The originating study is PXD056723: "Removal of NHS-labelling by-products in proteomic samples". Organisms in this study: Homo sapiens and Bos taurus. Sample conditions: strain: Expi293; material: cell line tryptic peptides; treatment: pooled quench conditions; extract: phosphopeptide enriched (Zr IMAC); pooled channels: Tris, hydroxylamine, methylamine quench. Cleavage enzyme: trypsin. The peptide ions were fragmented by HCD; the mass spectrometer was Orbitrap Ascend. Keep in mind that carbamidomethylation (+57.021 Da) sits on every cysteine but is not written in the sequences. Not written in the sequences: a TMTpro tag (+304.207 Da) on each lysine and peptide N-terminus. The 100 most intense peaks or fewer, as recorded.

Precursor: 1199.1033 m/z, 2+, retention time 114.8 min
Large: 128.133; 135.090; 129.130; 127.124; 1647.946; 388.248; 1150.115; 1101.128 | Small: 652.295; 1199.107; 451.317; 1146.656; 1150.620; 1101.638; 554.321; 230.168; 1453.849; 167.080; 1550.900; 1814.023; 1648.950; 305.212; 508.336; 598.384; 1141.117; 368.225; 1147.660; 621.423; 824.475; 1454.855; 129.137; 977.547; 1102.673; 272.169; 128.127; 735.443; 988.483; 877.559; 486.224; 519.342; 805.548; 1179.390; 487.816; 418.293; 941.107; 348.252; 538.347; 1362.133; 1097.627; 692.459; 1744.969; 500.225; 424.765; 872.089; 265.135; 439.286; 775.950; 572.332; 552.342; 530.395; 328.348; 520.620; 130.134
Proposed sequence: T[Phospho]PS[Phospho]PPPPIPEDIALGK [confident]
Modified residues: phosphorylation on T1 and phosphorylation on S3 | Formula: C91[13C]14H173N19[15N]4O35P2 | Precursor mass error: -15.4 ppm | Backbone bonds with an ion: 10 of 15 | Protein match: Zinc finger CCCH domain-containing protein 13 (ZC3H13, Q5T200) | Taxon: Homo sapiens | Measured neutral mass: 2396.192 Da | Order not shown by the fragments: P2-S3, P6-I8, P9-D11
Fragment assignments:
127.124 reporter
128.127 reporter
128.133 reporter
129.130 reporter
129.137 reporter
130.134 reporter
305.212 whole tag
451.317 y1
486.224 b1
508.336 y2
621.423 y3
652.295 b3-H3PO4
692.459 y4
775.950 y12^2
805.548 y5
824.475 y13^2
1146.656 y8
1147.660 y8+i
1150.115 prec-H3PO4^2
1150.620 prec-H3PO4^2+i
1199.107 prec^2
1453.849 y11
1454.855 y11+i
1550.900 y12
1647.946 y13
1648.950 y13+i
1814.023 y15-H3PO4